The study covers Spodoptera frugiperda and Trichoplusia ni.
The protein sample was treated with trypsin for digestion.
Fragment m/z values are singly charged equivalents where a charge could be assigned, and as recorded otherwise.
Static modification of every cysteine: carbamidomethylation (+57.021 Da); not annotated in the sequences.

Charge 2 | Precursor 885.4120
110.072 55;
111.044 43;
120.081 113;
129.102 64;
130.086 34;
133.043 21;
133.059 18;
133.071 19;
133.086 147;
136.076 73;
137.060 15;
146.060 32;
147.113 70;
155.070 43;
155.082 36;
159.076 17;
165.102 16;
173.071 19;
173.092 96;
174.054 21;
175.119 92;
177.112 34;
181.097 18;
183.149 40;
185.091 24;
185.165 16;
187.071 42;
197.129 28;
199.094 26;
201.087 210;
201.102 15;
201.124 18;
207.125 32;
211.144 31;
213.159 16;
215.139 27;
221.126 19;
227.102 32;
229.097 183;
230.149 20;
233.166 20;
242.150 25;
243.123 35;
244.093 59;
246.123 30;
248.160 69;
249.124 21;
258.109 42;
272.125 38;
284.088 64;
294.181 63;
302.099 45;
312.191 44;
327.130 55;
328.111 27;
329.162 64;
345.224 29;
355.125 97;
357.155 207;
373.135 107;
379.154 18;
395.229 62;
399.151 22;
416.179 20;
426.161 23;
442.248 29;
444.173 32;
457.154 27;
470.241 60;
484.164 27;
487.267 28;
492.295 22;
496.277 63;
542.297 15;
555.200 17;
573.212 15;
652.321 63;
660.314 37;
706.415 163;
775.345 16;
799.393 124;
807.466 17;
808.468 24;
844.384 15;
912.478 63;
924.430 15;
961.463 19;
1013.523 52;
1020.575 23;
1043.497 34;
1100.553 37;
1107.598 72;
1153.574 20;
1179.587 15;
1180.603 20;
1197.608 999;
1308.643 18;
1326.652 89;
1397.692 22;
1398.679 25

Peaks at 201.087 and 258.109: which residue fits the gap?
For a gap of 57.022, the match is glycine (G), with residue mass 57.021.

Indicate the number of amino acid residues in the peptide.
16 amino acid residues.

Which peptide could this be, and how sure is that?
AEGN(+0.98)AEPSTLFCFAVR 0.99

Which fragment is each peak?
m/z 120.081: imm F
m/z 133.043: imm C(cam)
m/z 159.076: internal EG-CO
m/z 173.092: a2
m/z 175.119: y1
m/z 185.091: internal PS
m/z 187.071: internal EG
m/z 197.129: internal TL-H2O
m/z 201.087: b2
m/z 215.139: internal TL
m/z 227.102: internal EP
m/z 244.093: internal GN(+0.98)A
m/z 258.109: b3
m/z 284.088: internal EGN(+0.98)-H2O
m/z 302.099: internal EGN(+0.98)
m/z 345.224: y3
m/z 355.125: b4-H2O
m/z 373.135: b4
m/z 416.179: a5
m/z 426.161: b5-H2O
m/z 444.173: b5
m/z 492.295: y4
m/z 555.200: b6-H2O
m/z 573.212: b6
m/z 652.321: y5
m/z 799.393: y6
m/z 912.478: y7
m/z 1013.523: y8
m/z 1100.553: y9
m/z 1179.587: y10-H2O
m/z 1197.608: y10
m/z 1308.643: y11-H2O
m/z 1326.652: y11
m/z 1397.692: y12

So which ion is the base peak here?
m/z: 1197.608 | Ion: y10 | Description: the last 10 residues (PSTLFCFAVR), charge 1+

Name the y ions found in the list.
y1, y3, y4, y5, y6, y7, y8, y9, y10, y11 and y12.

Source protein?
Clathrin heavy chain (LOC118274453, A0A9R0EXF0, Spodoptera frugiperda), residues 213 to 228; it is shared, with other genes numbering 1.